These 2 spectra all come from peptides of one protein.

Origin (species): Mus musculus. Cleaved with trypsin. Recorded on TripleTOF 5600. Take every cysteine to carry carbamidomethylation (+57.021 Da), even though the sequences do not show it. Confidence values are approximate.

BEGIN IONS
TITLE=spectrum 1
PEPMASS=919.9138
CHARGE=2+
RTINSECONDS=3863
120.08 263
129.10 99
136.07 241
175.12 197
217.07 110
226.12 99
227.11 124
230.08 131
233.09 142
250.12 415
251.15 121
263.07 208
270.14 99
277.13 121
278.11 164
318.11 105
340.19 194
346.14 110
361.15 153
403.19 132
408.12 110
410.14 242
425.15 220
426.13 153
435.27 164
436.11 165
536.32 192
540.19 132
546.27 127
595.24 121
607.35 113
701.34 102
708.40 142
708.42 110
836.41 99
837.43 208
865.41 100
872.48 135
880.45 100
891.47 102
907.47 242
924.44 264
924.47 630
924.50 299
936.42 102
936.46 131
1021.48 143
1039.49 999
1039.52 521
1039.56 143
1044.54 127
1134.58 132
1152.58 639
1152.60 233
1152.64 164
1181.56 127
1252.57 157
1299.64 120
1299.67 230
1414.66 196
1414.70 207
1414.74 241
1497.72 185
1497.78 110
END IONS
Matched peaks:
175.12	y1+
435.27	y3+
536.32	y4+
607.35	y5+
708.40	y6+
837.43	y7+
924.47	y8+
1039.49	y9+
1152.60	y10+
1299.67	y11+
1414.70	y12+
278.11	b2+
425.15	b3+
540.19	b4+
907.47	y8-NH3+
1021.48	y9-H2O+
1134.58	y10-H2O+
1497.72	y13-CH4SO+
361.15	b3-CH4SO+
408.12	b3-NH3+
250.12	a2+
426.13	internal YM[Oxidation]D
120.08	Imm-F
136.07	Imm-Y
Possible sequences:
- NYM[Oxidation]DFLDSETATFIR (confidence 99%)

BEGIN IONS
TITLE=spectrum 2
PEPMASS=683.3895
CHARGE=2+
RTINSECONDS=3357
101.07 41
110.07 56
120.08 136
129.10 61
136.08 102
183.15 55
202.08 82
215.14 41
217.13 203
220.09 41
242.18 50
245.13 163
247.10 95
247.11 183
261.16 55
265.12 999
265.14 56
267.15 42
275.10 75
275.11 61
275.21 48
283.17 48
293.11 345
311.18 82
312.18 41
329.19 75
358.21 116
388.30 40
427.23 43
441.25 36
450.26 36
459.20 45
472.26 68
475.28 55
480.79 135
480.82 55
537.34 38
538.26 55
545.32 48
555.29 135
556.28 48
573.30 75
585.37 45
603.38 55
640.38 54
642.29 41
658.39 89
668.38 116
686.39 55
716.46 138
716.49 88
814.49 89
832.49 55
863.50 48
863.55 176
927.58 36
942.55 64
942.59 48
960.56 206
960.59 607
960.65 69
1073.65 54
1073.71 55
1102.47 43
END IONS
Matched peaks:
275.21	y2+
388.30	y3+
603.38	y5+
716.46	y6+
863.55	y7+
960.59	y8+
480.79	y8++
1073.65	y9+
537.34	y9++
293.11	b2+
129.10	y1-H2O+
585.37	y5-H2O+
942.59	y8-H2O+
275.10	b2-H2O+
265.12	a2+
261.16	internal FL
358.21	internal LPF
120.08	Imm-F
136.08	Imm-Y
Possible sequences:
- EYLPFLNTLKK (confidence 99%)

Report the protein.
Elongator complex protein 1 (Elp1, Q7TT37).

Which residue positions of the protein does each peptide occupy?
EYLPFLNTLKK (917-927), NYMDFLDSETATFIR (1120-1134).

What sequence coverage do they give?
They cover 26 of 1333 residues (2%).